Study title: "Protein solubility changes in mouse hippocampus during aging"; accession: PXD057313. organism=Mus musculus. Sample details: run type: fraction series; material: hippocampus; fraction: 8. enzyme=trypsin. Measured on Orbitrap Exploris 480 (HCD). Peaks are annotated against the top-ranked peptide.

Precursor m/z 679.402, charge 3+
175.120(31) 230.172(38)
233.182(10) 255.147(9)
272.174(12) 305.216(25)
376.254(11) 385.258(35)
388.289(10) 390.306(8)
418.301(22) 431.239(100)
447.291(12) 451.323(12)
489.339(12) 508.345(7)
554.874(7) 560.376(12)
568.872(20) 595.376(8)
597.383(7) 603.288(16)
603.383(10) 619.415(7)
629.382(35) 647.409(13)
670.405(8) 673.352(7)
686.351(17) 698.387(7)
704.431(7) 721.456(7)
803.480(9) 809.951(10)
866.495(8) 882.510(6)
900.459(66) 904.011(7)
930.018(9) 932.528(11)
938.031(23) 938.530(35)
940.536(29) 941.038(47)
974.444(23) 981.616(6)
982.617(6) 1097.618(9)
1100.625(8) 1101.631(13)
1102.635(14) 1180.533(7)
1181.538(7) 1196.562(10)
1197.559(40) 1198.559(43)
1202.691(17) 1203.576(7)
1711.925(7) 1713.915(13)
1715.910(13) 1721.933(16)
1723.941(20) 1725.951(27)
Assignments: 175.120 (y1); 431.239 (y4); 603.288 (y6); 900.459 (y9); 809.951 (y13++); 418.301 (b1); 489.339 (b2); 603.383 (b3); 704.431 (b4); 568.872 (b5++); 803.480 (b10++); 390.306 (a1); 305.216 (intact tag)
Top hit: [TMTpro]-LANTK[TMTpro]PTVGDGQAR
Estimated confidence: 0.99
Molecular formula: C75[13C]14H152N22[15N]4O27
Monoisotopic mass: 2035.1671 Da
Source protein: Poly(ADP-ribose) glycohydrolase (Parg, O88622)
Position in protein: 214-227
Protein's organism: Mus musculus
Observed mass: 2035.184 Da
Order not shown by the fragments: P6-V8, G9-D10, G11-A13